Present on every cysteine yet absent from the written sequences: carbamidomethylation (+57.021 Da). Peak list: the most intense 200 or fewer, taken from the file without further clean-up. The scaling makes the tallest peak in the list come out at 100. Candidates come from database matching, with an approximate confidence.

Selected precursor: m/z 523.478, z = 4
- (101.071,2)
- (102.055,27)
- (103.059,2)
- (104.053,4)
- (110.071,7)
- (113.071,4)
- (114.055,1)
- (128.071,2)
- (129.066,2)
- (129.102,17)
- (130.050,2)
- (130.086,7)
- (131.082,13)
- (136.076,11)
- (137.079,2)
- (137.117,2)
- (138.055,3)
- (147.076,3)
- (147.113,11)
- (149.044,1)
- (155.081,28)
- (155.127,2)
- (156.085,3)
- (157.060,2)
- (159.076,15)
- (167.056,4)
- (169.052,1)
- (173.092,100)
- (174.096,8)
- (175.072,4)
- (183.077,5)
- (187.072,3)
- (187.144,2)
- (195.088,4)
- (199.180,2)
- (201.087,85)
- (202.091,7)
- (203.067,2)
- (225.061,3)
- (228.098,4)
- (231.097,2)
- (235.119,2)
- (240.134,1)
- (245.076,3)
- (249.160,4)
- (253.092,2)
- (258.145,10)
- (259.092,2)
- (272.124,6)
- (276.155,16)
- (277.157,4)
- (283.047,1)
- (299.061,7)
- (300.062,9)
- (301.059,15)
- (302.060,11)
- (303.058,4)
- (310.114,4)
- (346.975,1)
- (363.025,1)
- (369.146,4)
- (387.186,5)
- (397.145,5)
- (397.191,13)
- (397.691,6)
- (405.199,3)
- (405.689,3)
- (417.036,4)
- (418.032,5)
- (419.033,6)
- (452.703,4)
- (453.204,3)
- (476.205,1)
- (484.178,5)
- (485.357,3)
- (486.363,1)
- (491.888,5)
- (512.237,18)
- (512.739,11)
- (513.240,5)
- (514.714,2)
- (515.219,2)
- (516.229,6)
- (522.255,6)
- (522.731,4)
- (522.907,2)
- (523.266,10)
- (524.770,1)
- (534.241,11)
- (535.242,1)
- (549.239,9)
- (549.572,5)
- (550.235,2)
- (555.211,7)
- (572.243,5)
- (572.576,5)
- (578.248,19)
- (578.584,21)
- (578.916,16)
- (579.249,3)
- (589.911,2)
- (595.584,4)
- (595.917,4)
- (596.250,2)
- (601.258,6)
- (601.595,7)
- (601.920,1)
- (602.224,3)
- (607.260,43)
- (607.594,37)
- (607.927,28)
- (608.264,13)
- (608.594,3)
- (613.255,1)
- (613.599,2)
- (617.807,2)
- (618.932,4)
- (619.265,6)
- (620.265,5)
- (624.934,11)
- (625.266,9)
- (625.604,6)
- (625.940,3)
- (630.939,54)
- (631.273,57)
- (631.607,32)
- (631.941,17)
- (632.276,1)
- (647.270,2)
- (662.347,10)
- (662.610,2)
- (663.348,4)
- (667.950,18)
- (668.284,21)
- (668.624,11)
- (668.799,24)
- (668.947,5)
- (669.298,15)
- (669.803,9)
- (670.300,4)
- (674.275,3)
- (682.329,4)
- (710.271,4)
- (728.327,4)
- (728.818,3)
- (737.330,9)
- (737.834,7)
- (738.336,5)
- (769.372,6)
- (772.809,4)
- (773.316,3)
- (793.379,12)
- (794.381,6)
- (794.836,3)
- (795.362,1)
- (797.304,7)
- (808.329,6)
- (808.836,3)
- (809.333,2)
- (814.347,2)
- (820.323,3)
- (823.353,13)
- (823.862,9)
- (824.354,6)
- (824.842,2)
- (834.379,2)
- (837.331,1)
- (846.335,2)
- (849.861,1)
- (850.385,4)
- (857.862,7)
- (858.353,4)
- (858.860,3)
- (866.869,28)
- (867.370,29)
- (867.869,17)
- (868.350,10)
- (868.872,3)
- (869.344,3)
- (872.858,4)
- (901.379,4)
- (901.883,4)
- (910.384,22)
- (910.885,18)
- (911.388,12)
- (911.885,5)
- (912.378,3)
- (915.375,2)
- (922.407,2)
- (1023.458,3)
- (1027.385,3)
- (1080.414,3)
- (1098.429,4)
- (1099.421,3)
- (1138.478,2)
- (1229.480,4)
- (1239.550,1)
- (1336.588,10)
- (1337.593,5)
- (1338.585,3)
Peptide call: AEASSGDHPTDTEMKEEQ(deam)K (confidence 99%)
PTMs: deamidation on Q18
Theoretical neutral mass: 2089.8746 Da
Matched intensity: 69%
Cleavages seen: 14 of 18
Fragment assignments: y1 147.113; y2 276.155; y3 405.199; y4 534.241; y6 793.379; y6++ 397.191; y8 1023.458; y8++ 512.237; y10 1239.550; y11 1336.588; y11++ 668.799; y12++ 737.330; y12+++ 491.888; y13++ 794.836; y14++ 823.353; y14+++ 549.239; y15++ 866.869; y15+++ 578.248; y16++ 910.384; y16+++ 607.260; y17+++ 630.939; b2 201.087; b3 272.124; y1-H2O 129.102; y1-NH3 130.086; y2-H2O 258.145; y3-H2O 387.186; y4-H2O 516.229; y7-H2O++ 452.703; y12-H2O++ 728.327; y12-NH3++ 728.818; y14-H2O++ 814.347; y15-H2O++ 857.862; y15-NH3++ 858.353; y16-H2O++ 901.379; b2-H2O 183.077; b8-H2O++ 369.146; a2 173.092; internal AS-CO 131.082; internal SS-CO 147.076; internal SS-H2O 157.060; internal AS 159.076; internal SS 175.072; internal TE 231.097; internal HP 235.119; internal DH 253.092; internal EE 259.092; internal GDH 310.114; internal SGDH 397.145; immonium E 102.055; immonium M 104.053; immonium H 110.071; immonium E iso1 103.059; a2 iso1 174.096; b2 iso1 202.091; y2 iso1 277.157; y6++ iso1 397.691; y7-H2O++ iso1 453.204; y8++ iso1 512.739; y8++ iso2 513.240; y4 iso1 535.242; y14+++ iso1 549.572; y15+++ iso1 578.584; y15+++ iso2 578.916; y15+++ iso3 579.249; y16+++ iso1 607.594; y16+++ iso2 607.927; y16+++ iso3 608.264; y17+++ iso1 631.273; y17+++ iso2 631.607; y17+++ iso3 631.941; y11++ iso1 669.298; y11++ iso2 669.803; y11++ iso3 670.300; y12++ iso1 737.834; y12++ iso2 738.336; y6 iso1 794.381; y15-NH3++ iso1 858.860; y15++ iso1 867.370; y15++ iso2 867.869; y16-H2O++ iso1 901.883; y16++ iso1 910.885; y16++ iso2 911.388; y16++ iso3 911.885; y11 iso1 1337.593; y11 iso2 1338.585

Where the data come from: Sampled organism(s): Homo sapiens. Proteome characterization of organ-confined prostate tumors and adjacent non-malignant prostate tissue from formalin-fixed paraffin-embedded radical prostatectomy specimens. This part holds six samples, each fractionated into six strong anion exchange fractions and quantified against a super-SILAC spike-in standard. Recorded for this sample: material: prostate tissue, FFPE radical prostatectomy; extract: whole cell protein extract, FASP digest; method: super-SILAC spike-in, SAX fractionation, Q Exactive. Protease for the digest: trypsin. Dissociation method: HCD.